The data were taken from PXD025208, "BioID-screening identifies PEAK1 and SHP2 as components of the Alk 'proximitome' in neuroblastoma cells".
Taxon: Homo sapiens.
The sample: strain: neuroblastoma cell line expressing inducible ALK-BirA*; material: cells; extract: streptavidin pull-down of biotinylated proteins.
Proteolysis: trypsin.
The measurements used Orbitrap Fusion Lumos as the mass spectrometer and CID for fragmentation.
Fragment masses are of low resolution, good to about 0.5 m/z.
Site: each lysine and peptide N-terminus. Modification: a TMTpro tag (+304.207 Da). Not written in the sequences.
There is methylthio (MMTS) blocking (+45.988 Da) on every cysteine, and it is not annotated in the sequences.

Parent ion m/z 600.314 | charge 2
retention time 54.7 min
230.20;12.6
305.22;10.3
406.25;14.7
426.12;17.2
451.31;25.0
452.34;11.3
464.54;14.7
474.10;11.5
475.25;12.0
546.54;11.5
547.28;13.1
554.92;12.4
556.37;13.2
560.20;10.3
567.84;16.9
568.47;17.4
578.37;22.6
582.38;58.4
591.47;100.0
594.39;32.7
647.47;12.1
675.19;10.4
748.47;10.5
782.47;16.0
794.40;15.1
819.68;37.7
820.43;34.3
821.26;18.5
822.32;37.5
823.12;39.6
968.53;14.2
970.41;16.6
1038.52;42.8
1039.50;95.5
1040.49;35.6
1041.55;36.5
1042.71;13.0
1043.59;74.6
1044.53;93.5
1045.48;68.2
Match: TCNISVGR
Confidence: highly likely
Modifications: only the fixed ones
Share of listed intensity explained: 14%
Backbone bonds with an ion: 3 of 7
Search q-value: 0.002
Fragment annotation: b1 406.25 | precursor-H2O²⁺ 591.47 | b4 782.47 | y7 794.40 | b6 968.53